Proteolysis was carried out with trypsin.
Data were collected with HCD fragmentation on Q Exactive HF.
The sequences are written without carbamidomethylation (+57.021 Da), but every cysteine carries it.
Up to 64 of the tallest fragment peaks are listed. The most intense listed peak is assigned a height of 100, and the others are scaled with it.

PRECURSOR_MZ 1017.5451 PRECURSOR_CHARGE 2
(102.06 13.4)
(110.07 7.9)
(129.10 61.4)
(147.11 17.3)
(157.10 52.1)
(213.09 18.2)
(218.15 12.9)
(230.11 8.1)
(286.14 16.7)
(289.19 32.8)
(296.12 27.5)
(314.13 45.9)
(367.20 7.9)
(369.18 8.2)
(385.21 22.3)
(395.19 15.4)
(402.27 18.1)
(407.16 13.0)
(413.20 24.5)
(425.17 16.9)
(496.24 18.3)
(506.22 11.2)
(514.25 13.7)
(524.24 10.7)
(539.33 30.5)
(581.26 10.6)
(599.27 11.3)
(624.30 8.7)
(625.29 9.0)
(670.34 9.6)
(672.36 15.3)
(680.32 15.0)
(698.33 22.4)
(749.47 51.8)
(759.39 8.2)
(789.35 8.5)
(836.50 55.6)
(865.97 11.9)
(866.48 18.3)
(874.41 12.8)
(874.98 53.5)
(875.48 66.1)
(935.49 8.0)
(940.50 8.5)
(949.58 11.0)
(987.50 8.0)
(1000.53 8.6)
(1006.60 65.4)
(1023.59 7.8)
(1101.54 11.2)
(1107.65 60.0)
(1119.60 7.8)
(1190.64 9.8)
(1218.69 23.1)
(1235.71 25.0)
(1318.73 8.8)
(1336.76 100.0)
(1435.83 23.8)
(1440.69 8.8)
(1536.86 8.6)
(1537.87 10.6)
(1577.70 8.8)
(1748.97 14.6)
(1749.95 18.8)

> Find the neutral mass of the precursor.
2033.076 Da, the result of (m/z minus 1.00728) times 2.

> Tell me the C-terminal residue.
Lysine (K)

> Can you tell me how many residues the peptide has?
It contains 20 residues.

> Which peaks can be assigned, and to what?
m/z 102.06: imm E
m/z 110.07: imm H
m/z 129.10: a2
m/z 147.11: y1
m/z 157.10: b2
m/z 213.09: internal PD
m/z 218.15: y2
m/z 230.11: internal TQ
m/z 286.14: b3
m/z 289.19: y3
m/z 296.12: internal PDT-H2O
m/z 314.13: internal PDT
m/z 402.27: y4
m/z 413.20: internal PDTV
m/z 514.25: internal PDTVT
m/z 539.33: y5
m/z 581.26: b6-H2O
m/z 599.27: b6
m/z 670.34: a7
m/z 680.32: b7-H2O
m/z 698.33: b7
m/z 749.47: y7
m/z 836.50: y8
m/z 865.97: y17-H2O++
m/z 866.48: y17-H2O++ M+1
m/z 874.98: y17++
m/z 875.48: y17++ M+1
m/z 935.49: b19-H2O++
m/z 949.58: y9
m/z 1006.60: y10
m/z 1107.65: y11
m/z 1218.69: y12-NH3
m/z 1235.71: y12
m/z 1336.76: y13
m/z 1435.83: y14
m/z 1536.86: y15
m/z 1537.87: y15 M+1
m/z 1748.97: y17

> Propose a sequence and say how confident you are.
{"GVEPDTVTQTGISPLHLAAK": 0.99}

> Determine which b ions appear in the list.
b2, b3, b6 and b7.

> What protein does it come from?
Ankyrin-3-like (LOC116290152, A0A6P8H994, Actinia tenebrosa), residues 624 to 643; the same sequence is also encoded elsewhere (other genes: 1).

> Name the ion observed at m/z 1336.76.
m/z 1336.76 = y13; the last 13 residues (TQTGISPLHLAAK), charge 1+.

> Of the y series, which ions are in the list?
y1, y2, y3, y4, y5, y7, y8, y9, y10, y11, y12, y13, y14, y15 and y17.